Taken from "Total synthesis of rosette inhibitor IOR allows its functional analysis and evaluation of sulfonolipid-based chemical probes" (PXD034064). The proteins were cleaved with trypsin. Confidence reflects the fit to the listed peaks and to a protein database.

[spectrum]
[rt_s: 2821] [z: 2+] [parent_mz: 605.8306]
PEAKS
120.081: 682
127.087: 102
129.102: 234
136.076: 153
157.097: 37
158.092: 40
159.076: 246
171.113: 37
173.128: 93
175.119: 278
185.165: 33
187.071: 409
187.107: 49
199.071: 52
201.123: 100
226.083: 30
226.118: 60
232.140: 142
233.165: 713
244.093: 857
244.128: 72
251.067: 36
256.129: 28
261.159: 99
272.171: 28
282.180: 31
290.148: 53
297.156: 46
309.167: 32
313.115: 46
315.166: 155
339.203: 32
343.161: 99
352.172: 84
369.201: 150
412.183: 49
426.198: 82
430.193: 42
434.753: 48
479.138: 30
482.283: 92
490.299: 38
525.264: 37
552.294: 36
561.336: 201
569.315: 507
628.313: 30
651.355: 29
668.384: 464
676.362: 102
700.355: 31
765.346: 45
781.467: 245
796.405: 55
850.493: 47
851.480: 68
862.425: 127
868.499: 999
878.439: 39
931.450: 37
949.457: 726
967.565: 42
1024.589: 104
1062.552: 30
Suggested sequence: DAGVSLVSIHGR - 99%
Chemical formula: C51H87N17O17; Precursor error: +0.1 ppm; Matched intensity: 61%; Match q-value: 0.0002
Peak assignments:
y8: 868.499
b3: 244.093
y5: 569.315
y6: 668.384
b2: 187.071
y1: 175.119
a2: 159.076
y7: 781.467
GV-CO internal: 129.102
a4: 315.166
y3: 369.201
y2: 232.140
y10: 1024.589
SL internal: 201.123
b4: 343.161
SL-CO internal: 173.128
y4: 482.283
y3-NH3: 352.172
GVS internal: 244.128
y8-NH3: 851.480
GVS-H2O internal: 226.118
VS internal: 187.107
b5-H2O: 412.183
y8^2: 434.753
y8-H2O: 850.493
b5: 430.193
y9: 967.565
y1-NH3: 158.092
b6-H2O: 525.264
GV internal: 157.097
y5-NH3: 552.294
b3-H2O: 226.083
y6-NH3: 651.355
Likely interfering peptide: FISGEDATTLR [z=2] - b2 261.159, y4 490.299, y5 561.336, y6 676.362, y8 862.425, y9 949.457